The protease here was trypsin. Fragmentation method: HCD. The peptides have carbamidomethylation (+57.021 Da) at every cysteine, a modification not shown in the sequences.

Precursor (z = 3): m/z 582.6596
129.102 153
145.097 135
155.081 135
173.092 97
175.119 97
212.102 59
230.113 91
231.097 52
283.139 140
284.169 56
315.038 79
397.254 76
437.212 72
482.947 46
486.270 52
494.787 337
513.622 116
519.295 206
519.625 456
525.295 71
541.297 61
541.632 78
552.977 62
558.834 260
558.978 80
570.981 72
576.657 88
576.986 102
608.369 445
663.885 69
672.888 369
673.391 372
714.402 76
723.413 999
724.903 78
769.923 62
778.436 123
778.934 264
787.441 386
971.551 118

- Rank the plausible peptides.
  #1 ATQTEVKPSVRFNLR [confident]

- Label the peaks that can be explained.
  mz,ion
145.097,a2
155.081,b2-H2O
173.092,b2
175.119,y1
212.102,internal-TQ-H2O
230.113,internal-TQ
231.097,internal-TE
283.139,b3-H2O
486.270,y8-NH3++
494.787,y8++
525.295,y13+++
558.834,y9++
558.978,y14+++
576.657,p-H2O+++
576.986,p-NH3+++
608.369,y10++
663.885,y11-H2O++
672.888,y11++
673.391,y11++ isotope
714.402,y12-H2O++
723.413,y12++
778.436,y13-H2O++
778.934,y13-NH3++
787.441,y13++